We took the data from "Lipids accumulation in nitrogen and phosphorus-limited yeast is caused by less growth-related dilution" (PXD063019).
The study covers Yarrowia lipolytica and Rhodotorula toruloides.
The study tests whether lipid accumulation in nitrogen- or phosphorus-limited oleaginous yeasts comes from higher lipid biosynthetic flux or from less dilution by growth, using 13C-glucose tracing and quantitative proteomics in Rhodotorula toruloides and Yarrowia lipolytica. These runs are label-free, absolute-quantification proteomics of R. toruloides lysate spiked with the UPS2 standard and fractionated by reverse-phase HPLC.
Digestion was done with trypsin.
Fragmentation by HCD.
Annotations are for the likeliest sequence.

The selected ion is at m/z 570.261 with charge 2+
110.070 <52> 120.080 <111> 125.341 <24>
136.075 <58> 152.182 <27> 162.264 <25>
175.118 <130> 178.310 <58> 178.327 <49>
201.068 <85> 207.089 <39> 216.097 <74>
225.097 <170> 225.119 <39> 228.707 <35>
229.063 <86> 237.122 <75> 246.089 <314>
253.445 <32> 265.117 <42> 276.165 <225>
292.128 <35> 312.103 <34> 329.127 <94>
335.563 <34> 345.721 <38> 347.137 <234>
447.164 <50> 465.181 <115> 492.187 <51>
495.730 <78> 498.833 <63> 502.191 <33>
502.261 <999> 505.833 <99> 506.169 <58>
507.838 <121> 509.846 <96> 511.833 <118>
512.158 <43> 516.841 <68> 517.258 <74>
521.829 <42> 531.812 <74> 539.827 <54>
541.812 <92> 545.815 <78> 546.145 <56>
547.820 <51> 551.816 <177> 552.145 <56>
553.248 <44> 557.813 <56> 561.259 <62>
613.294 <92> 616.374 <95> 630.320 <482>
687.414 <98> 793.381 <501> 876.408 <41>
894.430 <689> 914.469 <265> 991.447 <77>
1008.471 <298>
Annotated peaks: 136.075 [Imm-Y], 175.118 [y(1)], 216.097 [internal NT], 229.063 [b(2)-NH3], 237.122 [internal TY-CO], 246.089 [b(2)], 265.117 [internal TY], 276.165 [y(2)], 292.128 [internal YQ], 329.127 [b(3)-H2O], 347.137 [b(3)], 492.187 [b(4)-H2O], 495.730 [y(8)-H2O²⁺], 502.261 [y(4)], 561.259 [precursor-H2O²⁺], 613.294 [y(5)-NH3], 630.320 [y(5)], 793.381 [y(6)], 894.430 [y(7)], 991.447 [y(8)-NH3], 1008.471 [y(8)]
First choice: MNTYQPETR, confident
Modifications: none
Molecular formula: C47H74N14O17S
Monoisotopic mass: 1138.5077 Da
Explained intensity: 60%
Cleavages seen: 7 of 8
Precursor neutral mass: 1138.507 Da